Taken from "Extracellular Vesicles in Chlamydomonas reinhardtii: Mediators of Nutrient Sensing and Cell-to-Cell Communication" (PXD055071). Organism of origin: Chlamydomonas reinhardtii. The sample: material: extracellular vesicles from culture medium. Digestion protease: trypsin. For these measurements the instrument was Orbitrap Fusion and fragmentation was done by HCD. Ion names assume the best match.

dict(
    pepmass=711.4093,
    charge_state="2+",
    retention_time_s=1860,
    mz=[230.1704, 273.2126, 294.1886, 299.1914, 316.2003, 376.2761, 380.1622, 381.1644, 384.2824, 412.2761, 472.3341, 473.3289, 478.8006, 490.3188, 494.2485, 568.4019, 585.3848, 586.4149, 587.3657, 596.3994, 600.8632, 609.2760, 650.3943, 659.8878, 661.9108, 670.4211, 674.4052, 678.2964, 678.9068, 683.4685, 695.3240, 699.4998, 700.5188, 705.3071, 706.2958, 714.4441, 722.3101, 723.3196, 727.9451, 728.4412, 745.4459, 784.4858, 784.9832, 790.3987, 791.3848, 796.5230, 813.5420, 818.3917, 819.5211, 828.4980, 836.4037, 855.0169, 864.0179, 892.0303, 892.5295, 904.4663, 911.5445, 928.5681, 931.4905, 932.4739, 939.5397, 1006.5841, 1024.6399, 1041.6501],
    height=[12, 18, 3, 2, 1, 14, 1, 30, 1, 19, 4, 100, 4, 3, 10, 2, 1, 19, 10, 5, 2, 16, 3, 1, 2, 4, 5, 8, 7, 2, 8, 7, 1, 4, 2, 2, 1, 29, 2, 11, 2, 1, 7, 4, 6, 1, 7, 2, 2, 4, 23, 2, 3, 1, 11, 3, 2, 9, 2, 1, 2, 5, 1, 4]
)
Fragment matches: y1 +K[+229.1629] = 376.2761; y2 +P = 473.3289; y3 +L = 586.4149; y4 +L = 699.4998; y5 +N = 813.5420; y6 +D = 928.5681; y7 +I = 1041.6501; b1 +[+229.1629]-C[+47.9847] = 381.1644; b2 +I = 494.2485; b3 +D = 609.2760; b4 +N = 723.3196; b5 +L = 836.4037; y3-H2O = 568.4019; y6-NH3 = 911.5445; b4-H2O = 705.3071; b4-NH3 = 706.2958; b5-H2O = 818.3917; a4 = 695.3240; tag ion = 230.1704
Top hit: [+229.1629]-C[+47.9847]IDNLLPK[+229.1629]
ID confidence: probable, 90%
PTMs: a TMT 6/10/11-plex tag on the N-terminus, trioxidation on C1 and a TMT 6/10/11-plex tag on K8; Elemental formula: C56[13C]8H110N12[15N]2O19S; Error: +2.7 ppm; Backbone bonds with an ion: 7 of 7; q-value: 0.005